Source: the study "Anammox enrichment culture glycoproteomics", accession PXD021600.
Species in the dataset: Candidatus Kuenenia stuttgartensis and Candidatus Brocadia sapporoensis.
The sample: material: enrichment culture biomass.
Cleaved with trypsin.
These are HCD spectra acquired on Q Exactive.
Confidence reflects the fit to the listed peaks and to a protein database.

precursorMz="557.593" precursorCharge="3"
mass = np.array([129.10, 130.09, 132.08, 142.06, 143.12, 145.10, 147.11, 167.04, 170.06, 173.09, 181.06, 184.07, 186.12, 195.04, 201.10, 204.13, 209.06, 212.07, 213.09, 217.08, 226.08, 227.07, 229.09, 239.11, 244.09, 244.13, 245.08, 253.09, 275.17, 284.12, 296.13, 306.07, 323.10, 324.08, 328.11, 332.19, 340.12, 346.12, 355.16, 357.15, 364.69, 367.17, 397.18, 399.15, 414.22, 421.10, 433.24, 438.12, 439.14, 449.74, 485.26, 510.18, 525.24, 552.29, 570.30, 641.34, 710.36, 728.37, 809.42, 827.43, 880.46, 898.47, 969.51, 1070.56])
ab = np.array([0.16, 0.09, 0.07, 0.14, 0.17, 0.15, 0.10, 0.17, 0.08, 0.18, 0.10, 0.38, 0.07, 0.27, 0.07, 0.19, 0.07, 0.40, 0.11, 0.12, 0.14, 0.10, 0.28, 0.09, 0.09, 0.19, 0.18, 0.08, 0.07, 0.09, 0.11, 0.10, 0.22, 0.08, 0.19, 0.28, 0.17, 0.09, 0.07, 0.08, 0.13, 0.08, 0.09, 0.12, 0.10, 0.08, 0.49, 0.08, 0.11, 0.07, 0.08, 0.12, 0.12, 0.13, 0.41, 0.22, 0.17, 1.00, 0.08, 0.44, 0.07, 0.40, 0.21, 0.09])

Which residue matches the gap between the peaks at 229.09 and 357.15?
The two peaks differ by 128.06; this matches glutamine (Q), residue mass 128.06.

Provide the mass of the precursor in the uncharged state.
1669.757 Da = 3 × (m/z − 1.00728).

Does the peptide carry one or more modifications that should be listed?
Nope.

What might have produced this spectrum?
1. NNQDETAAVSAHTGAGK 0.99

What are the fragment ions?
  129.10 y1-H2O
  130.09 y1-NH3
  145.10 internal-TA-CO
  147.11 y1
  173.09 internal-TA
  186.12 y2-H2O
  201.10 a2
  204.13 y2
  212.07 b2-NH3
  217.08 internal-DE-CO
  227.07 internal-DE-H2O
  229.09 b2
  239.11 internal-HT
  244.09 internal-QD
  244.13 internal-TAA
  245.08 internal-DE
  275.17 y3
  296.13 internal-SAH
  328.11 internal-DET-H2O
  332.19 y4
  340.12 b3-NH3
  346.12 internal-DET
  357.15 b3
  364.69 y8²⁺
  367.17 internal-AHTG
  397.18 internal-SAHT
  414.22 y9²⁺
  433.24 y5
  449.74 y10²⁺
  485.26 y11²⁺
  552.29 y6-H2O
  570.30 y6
  641.34 y7
  710.36 y8-H2O
  728.37 y8
  809.42 y9-H2O
  827.43 y9
  880.46 y10-H2O
  898.47 y10
  969.51 y11
  1070.56 y12

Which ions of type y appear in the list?
y1, y2, y3, y4, y5, y6, y7, y8, y9, y10, y11 and y12.

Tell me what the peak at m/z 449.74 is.
m/z 449.74 corresponds to y10²⁺, i.e. the last 10 residues (AVSAHTGAGK), charge 2+.